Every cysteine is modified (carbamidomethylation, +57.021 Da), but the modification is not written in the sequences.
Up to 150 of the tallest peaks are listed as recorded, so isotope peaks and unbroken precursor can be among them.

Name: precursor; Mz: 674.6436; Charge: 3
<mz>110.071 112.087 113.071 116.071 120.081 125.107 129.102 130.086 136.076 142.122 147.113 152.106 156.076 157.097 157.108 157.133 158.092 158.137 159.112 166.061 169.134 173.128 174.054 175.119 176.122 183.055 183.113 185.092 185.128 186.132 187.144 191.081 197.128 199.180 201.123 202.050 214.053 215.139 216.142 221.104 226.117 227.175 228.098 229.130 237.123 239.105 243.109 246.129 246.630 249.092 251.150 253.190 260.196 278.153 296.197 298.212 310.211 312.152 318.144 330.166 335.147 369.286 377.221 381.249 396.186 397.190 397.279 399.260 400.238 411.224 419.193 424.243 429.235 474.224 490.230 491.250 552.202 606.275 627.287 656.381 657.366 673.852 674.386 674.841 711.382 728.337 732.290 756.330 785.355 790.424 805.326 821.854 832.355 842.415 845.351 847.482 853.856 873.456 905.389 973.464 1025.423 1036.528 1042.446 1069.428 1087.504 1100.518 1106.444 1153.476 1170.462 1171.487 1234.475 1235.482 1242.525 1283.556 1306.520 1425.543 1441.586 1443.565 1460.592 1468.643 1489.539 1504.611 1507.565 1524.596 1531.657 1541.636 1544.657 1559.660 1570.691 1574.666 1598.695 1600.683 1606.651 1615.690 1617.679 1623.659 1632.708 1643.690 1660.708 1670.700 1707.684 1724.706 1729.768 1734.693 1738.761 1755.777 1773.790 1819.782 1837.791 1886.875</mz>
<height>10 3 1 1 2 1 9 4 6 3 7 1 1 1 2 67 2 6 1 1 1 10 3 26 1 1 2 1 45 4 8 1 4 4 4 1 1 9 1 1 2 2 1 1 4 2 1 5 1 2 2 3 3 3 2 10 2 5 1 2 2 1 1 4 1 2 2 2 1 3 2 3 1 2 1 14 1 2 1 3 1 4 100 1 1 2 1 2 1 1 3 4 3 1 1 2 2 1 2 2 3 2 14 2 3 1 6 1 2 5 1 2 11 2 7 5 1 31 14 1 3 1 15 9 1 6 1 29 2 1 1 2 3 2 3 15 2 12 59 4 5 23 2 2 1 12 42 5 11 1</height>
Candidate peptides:
1. ALLTVW(diox)AEHM(ox)SEDCRR (probable)
Precursor error: -0.3 ppm
Intensity explained: 60%
Cleavages seen: 10 of 15
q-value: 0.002
Fragment matches:
175.119,y1
491.250,y3
246.129,y3++
606.275,y4
1106.444,y8
1235.482,y9
1306.520,y10
1524.596,y11
1623.659,y12
1724.706,y13
1837.791,y14
185.128,b2
298.212,b3
399.260,b4
1531.657,b13
157.108,y1-H2O
158.092,y1-NH3
474.224,y3-NH3
805.326,y6-NH3
905.389,y7-CH4SO
1042.446,y8-CH4SO
1171.487,y9-CH4SO
1242.525,y10-CH4SO
1460.592,y11-CH4SO
1507.565,y11-NH3
1559.660,y12-CH4SO
1660.708,y13-CH4SO
1707.684,y13-NH3
853.856,y13-H2O++
1773.790,y14-CH4SO
1819.782,y14-H2O
1886.875,y15-CH4SO
381.249,b4-H2O
157.133,a2
173.128,internal TV-CO
183.113,internal TV-H2O
187.144,internal LT-CO
197.128,internal LT-H2O
199.180,internal LL-CO
201.123,internal TV
215.139,internal LT
227.175,internal LL
318.144,internal VW(diox)
419.193,internal TVW(diox)
490.230,internal TVW(diox)A
110.071,imm H
112.087,imm R-NH3
158.137,a2 isotope
176.122,y1 isotope
186.132,b2 isotope
216.142,internal LT isotope
246.630,y3++ isotope

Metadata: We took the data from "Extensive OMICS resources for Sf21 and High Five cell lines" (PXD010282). Organisms in this study: Spodoptera frugiperda and Trichoplusia ni. Recorded for this sample: strain: Sf21; material: cells; extract: tryptic peptides, high pH reversed-phase prefractionated; method: MaxQuant Andromeda peak list, HCD FTMS. The digest was prepared with trypsin. Processing: isotope clusters collapsed and converted to charge 1; other peaks left as measured.